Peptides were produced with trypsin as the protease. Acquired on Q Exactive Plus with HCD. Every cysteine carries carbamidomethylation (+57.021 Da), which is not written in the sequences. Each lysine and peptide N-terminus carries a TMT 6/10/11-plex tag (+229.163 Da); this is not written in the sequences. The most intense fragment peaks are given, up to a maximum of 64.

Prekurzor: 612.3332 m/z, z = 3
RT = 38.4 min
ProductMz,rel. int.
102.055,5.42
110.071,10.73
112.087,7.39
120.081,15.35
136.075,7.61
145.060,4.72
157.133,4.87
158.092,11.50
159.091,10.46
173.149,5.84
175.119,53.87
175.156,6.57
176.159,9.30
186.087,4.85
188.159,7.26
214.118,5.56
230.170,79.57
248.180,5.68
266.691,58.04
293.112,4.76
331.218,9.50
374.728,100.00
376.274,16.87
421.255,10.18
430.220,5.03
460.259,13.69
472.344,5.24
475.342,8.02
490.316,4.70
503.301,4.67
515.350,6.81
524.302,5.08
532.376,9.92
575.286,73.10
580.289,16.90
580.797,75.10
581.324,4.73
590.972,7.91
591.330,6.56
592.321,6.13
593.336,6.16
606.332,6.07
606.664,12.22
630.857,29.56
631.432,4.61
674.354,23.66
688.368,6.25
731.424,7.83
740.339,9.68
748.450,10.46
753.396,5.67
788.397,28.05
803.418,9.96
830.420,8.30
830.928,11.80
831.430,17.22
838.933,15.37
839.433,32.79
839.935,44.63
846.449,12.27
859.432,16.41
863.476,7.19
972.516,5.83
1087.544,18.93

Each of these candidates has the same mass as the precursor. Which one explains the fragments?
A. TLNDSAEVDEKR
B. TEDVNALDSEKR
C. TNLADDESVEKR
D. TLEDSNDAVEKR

Final answer: B, TEDVNALDSEKR. Match counts for b and y ions: 6 for A, 18 for B, 6 for C and 6 for D.

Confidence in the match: secure, 99%
Labelled peaks: 175.119 -> y1+ | 532.376 -> y2+ | 266.691 -> y2++ | 748.450 -> y4+ | 374.728 -> y4++ | 863.476 -> y5+ | 524.302 -> y7++ | 581.324 -> y8++ | 630.857 -> y9++ | 688.368 -> y10++ | 331.218 -> b1+ | 460.259 -> b2+ | 575.286 -> b3+ | 674.354 -> b4+ | 788.397 -> b5+ | 859.432 -> b6+ | 972.516 -> b7+ | 1087.544 -> b8+ | 158.092 -> y1-NH3+ | 515.350 -> y2-NH3+ | 731.424 -> y4-NH3+ | 846.449 -> y5-NH3+ | 606.332 -> prec-H2O+++ | 606.664 -> prec-NH3+++ | 186.087 -> int(NA) | 214.118 -> int(VN) | 102.055 -> imm E | 112.087 -> imm R-NH3 | 230.170 -> cleaved tag